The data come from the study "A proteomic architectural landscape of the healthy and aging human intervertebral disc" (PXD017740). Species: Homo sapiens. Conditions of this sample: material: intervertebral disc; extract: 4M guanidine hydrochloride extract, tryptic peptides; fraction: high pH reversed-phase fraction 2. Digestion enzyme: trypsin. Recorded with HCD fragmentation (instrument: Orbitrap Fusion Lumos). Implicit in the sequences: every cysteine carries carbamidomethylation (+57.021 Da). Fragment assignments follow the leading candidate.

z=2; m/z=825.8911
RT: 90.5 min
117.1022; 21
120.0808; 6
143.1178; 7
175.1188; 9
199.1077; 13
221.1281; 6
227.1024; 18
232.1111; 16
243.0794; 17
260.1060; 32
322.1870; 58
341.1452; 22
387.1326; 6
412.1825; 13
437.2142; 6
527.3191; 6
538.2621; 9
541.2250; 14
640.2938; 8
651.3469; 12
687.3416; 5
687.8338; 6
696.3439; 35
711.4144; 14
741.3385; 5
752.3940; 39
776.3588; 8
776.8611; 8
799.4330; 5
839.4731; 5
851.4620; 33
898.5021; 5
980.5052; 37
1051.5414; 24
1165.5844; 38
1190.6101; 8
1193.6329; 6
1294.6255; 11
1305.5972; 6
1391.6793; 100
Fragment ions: y1 at 175.12 | y2 at 322.19 | y3 at 437.21 | y4 at 538.26 | y5 at 651.35 | y6 at 752.39 | y7 at 851.46 | y8 at 980.51 | y9 at 1051.54 | y10 at 1165.58 | y11 at 1294.63 | y12 at 1391.68 | y12 2+ at 696.34 | y13 2+ at 776.36 | b2 at 260.11 | y12-H2O 2+ at 687.34 | y12-NH3 2+ at 687.83 | a2 at 232.11 | PE-CO internal at 199.11 | PE internal at 227.10 | PEN internal at 341.15 | CPE internal at 387.13 | PENA internal at 412.18 | PENAE internal at 541.23 | PENAEV internal at 640.29 | imm. F at 120.08 | y13 2+ isotope at 776.86
Rank 1: VCPENAEVTLTDFR
Reliability: near certain
PTMs: only the fixed ones | Theoretical neutral mass: 1649.7719 Da | Bonds covered: 13 of 13 | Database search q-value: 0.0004 | Residues the ladder does not order: none